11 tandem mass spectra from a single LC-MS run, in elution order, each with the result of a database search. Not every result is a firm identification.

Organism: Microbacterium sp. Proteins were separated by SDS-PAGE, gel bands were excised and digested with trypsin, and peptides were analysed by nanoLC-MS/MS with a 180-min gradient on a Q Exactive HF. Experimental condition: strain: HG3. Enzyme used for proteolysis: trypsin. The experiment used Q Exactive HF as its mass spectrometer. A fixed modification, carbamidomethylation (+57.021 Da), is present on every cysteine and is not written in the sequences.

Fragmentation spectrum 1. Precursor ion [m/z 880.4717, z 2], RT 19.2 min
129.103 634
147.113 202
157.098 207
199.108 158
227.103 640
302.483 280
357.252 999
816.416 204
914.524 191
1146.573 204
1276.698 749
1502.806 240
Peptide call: GVTPEPGAHTTVAGQPLK
ID confidence: fairly high, 90%
Mass error: +1.4 ppm; Explained intensity: 85%; Bond coverage: 6 of 17
Interpreted peaks:
129.103 634 a2
147.113 202 y1
157.098 207 b2
199.108 158 internal TP
227.103 640 internal PE
302.483 280 unknown
357.252 999 y3
816.416 204 unknown
914.524 191 y9
1146.573 204 unknown
1276.698 749 y13
1502.806 240 y15

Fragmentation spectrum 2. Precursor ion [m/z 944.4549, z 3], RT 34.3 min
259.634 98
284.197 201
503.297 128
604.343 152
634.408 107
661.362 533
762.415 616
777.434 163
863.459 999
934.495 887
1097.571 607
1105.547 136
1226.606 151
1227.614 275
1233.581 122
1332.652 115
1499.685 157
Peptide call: AVIAEHRPDDEVSGEEYATTGTGSALR
ID confidence: fairly high, 90%
Mass error: +2.1 ppm; Explained intensity: 89%; Bond coverage: 12 of 26
Interpreted peaks:
259.634 98 unknown
284.197 201 b3
503.297 128 y5
604.343 152 y6
634.408 107 unknown
661.362 533 y7
762.415 616 y8
777.434 163 b7
863.459 999 y9
934.495 887 y10
1097.571 607 y11
1105.547 136 unknown
1226.606 151 y12
1227.614 275 unknown
1233.581 122 b11
1332.652 115 b12
1499.685 157 y15

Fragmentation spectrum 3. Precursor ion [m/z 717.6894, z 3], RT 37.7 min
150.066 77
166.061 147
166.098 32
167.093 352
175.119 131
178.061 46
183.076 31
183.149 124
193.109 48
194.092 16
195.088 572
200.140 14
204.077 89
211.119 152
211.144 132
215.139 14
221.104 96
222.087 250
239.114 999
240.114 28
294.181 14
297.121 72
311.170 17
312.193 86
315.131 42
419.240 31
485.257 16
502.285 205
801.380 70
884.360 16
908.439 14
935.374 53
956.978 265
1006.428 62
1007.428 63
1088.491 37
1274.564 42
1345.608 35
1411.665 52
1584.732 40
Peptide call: THPLTPAAAWTQMQDGNRR
ID confidence: fairly high, 90%
Mass error: +1.1 ppm; Explained intensity: 54%; Bond coverage: 4 of 18
Interpreted peaks:
150.066 77 unknown
166.061 147 unknown
166.098 32 unknown
167.093 352 unknown
175.119 131 y1
178.061 46 unknown
183.076 31 unknown
183.149 124 internal PL-CO
193.109 48 unknown
194.092 16 unknown
195.088 572 unknown
200.140 14 unknown
204.077 89 unknown
211.119 152 a2
211.144 132 internal PL
215.139 14 internal LT
221.104 96 b2-H2O
222.087 250 unknown
239.114 999 b2
240.114 28 unknown
294.181 14 internal PLT-H2O
297.121 72 unknown
311.170 17 internal PAAA
312.193 86 internal PLT
315.131 42 unknown
419.240 31 unknown
485.257 16 y4-NH3
502.285 205 y4
801.380 70 y14++
884.360 16 unknown
908.439 14 unknown
935.374 53 unknown
956.978 265 y17++
1006.428 62 unknown
1007.428 63 unknown
1088.491 37 y9-NH3
1274.564 42 y10-NH3
1345.608 35 y11-NH3
1411.665 52 unknown
1584.732 40 y14-NH3

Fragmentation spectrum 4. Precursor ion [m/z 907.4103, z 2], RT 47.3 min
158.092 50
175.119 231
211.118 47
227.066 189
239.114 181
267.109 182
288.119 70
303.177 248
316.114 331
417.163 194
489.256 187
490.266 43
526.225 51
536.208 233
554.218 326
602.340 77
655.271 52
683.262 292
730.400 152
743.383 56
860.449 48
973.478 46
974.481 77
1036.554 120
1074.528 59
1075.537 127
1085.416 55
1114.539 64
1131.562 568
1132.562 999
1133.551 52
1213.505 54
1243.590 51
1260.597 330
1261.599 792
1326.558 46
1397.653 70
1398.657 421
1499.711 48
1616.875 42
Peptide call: (ac)-SDATHEGTNEGALWGAR
ID confidence: high, 99%
Mass error: +1.8 ppm; Explained intensity: 57%; Bond coverage: 11 of 16
Interpreted peaks:
158.092 50 y1-NH3
175.119 231 y1
211.118 47 internal TH-CO
227.066 189 b2-H2O
239.114 181 internal TH
267.109 182 internal HE
288.119 70 a3
303.177 248 y3
316.114 331 b3
417.163 194 b4
489.256 187 y4
490.266 43 unknown
526.225 51 a5
536.208 233 b5-H2O
554.218 326 b5
602.340 77 y5
655.271 52 a6
683.262 292 b6
730.400 152 y7
743.383 56 unknown
860.449 48 unknown
973.478 46 y9
974.481 77 unknown
1036.554 120 unknown
1074.528 59 y10
1075.537 127 unknown
1085.416 55 unknown
1114.539 64 unknown
1131.562 568 y11
1132.562 999 unknown
1133.551 52 unknown
1213.505 54 unknown
1243.590 51 unknown
1260.597 330 y12
1261.599 792 unknown
1326.558 46 unknown
1397.653 70 y13
1398.657 421 unknown
1499.711 48 unknown
1616.875 42 unknown

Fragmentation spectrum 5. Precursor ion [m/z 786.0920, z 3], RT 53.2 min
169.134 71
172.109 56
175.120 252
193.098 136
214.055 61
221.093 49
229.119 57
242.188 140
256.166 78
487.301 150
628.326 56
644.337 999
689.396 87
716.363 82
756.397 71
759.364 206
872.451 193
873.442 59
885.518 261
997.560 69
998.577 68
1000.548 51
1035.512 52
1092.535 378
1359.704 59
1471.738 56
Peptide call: IKVGVKEDQPGLGYLDPVTGDR
ID confidence: fairly high, 90%
Mass error: +4.6 ppm; Explained intensity: 70%; Bond coverage: 8 of 21
Interpreted peaks:
169.134 71 unknown
172.109 56 unknown
175.120 252 y1
193.098 136 internal GY-CO
214.055 61 unknown
221.093 49 internal GY
229.119 57 internal LD
242.188 140 b2
256.166 78 internal VGV
487.301 150 unknown
628.326 56 unknown
644.337 999 y6
689.396 87 unknown
716.363 82 unknown
756.397 71 unknown
759.364 206 y7
872.451 193 y8
873.442 59 unknown
885.518 261 unknown
997.560 69 b9
998.577 68 unknown
1000.548 51 unknown
1035.512 52 y9
1092.535 378 y10
1359.704 59 y13
1471.738 56 unknown

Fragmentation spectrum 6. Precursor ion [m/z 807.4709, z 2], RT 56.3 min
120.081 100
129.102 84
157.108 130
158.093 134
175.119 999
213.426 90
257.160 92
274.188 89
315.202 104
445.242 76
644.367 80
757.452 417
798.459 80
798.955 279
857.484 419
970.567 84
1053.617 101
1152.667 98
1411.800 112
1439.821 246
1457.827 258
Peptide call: RSLLSSIPGAAVTSVR
ID confidence: fairly high, 90%
Mass error: +0.7 ppm; Explained intensity: 88%; Bond coverage: 7 of 15
Interpreted peaks:
120.081 100 unknown
129.102 84 unknown
157.108 130 y1-H2O
158.093 134 y1-NH3
175.119 999 y1
213.426 90 unknown
257.160 92 y2-NH3
274.188 89 y2
315.202 104 unknown
445.242 76 y4-NH3
644.367 80 b6
757.452 417 b7
798.459 80 precursor-H2O++
798.955 279 precursor-NH3++
857.484 419 y9
970.567 84 y10
1053.617 101 b11
1152.667 98 b12
1411.800 112 unknown
1439.821 246 b15
1457.827 258 y15

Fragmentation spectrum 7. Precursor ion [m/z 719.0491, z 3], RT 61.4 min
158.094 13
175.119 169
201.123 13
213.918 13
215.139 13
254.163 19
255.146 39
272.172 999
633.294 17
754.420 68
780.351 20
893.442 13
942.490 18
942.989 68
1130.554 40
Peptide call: RIGQIADFERDGSLLPDPR
ID confidence: low, 60%
Interpreted peaks:
158.094 13 y1-NH3
175.119 169 y1
201.123 13 internal SL
213.918 13 unknown
215.139 13 unknown
254.163 19 y2-H2O
255.146 39 y2-NH3
272.172 999 y2
633.294 17 unknown
754.420 68 b7
780.351 20 unknown
893.442 13 unknown
942.490 18 b17++
942.989 68 unknown
1130.554 40 unknown

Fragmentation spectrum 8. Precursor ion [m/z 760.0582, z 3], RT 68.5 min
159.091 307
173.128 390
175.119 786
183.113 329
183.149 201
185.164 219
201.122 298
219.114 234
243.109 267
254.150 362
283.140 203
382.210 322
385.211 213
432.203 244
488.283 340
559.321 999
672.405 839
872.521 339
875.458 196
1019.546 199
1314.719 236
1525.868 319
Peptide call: VTAGTSSPLTDGATM(ox)SLLAGGGAVK
ID confidence: fairly high, 90%
Mass error: +0.2 ppm; Explained intensity: 56%; Bond coverage: 5 of 24
Interpreted peaks:
159.091 307 unknown
173.128 390 a2
175.119 786 unknown
183.113 329 b2-H2O
183.149 201 unknown
185.164 219 unknown
201.122 298 b2
219.114 234 unknown
243.109 267 internal AGGG
254.150 362 b3-H2O
283.140 203 unknown
382.210 322 unknown
385.211 213 internal SSPL
432.203 244 unknown
488.283 340 y6
559.321 999 y7
672.405 839 y8
872.521 339 y10
875.458 196 unknown
1019.546 199 unknown
1314.719 236 unknown
1525.868 319 unknown

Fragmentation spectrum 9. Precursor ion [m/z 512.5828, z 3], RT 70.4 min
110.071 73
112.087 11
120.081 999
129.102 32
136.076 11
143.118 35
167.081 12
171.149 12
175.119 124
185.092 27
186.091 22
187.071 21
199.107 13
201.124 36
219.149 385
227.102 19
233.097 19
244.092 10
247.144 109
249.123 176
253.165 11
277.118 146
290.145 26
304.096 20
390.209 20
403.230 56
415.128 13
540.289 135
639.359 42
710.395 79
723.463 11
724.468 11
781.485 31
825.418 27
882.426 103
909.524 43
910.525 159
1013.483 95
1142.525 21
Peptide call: FVFEMGDAVHLDR
ID confidence: high, 99%
Mass error: +1.8 ppm; Explained intensity: 80%; Bond coverage: 10 of 12
Interpreted peaks:
110.071 73 H immonium
112.087 11 R-NH3 immonium
120.081 999 F immonium
129.102 32 unknown
136.076 11 unknown
143.118 35 unknown
167.081 12 unknown
171.149 12 unknown
175.119 124 y1
185.092 27 unknown
186.091 22 unknown
187.071 21 internal DA
199.107 13 unknown
201.124 36 unknown
219.149 385 a2
227.102 19 unknown
233.097 19 unknown
244.092 10 internal GDA
247.144 109 b2
249.123 176 internal FE-CO
253.165 11 unknown
277.118 146 internal FE
290.145 26 y2
304.096 20 internal MGD
390.209 20 unknown
403.230 56 y3
415.128 13 unknown
540.289 135 y4
639.359 42 y5
710.395 79 y6
723.463 11 unknown
724.468 11 unknown
781.485 31 unknown
825.418 27 y7
882.426 103 unknown
909.524 43 unknown
910.525 159 unknown
1013.483 95 y9
1142.525 21 y10

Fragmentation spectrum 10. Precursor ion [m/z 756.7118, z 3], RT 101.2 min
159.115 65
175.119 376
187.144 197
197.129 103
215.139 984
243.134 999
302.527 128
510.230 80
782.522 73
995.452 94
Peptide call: LELTGLMRPFDAEVWYGDR
ID confidence: low, 60%
Interpreted peaks:
159.115 65 unknown
175.119 376 y1
187.144 197 unknown
197.129 103 unknown
215.139 984 a2
243.134 999 b2
302.527 128 unknown
510.230 80 y4
782.522 73 unknown
995.452 94 y8

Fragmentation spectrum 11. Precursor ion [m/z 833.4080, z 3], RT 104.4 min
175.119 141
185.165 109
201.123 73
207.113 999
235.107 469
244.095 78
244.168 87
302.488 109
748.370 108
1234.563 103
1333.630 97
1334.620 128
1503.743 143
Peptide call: SFISGADFAVAVVDEIEQGNHHR
ID confidence: fairly high, 90%
Mass error: +1.4 ppm; Explained intensity: 84%; Bond coverage: 6 of 22
Interpreted peaks:
175.119 141 y1
185.165 109 unknown
201.123 73 internal IS
207.113 999 a2
235.107 469 b2
244.095 78 internal GAD
244.168 87 unknown
302.488 109 unknown
748.370 108 y6
1234.563 103 y10
1333.630 97 y11
1334.620 128 unknown
1503.743 143 y13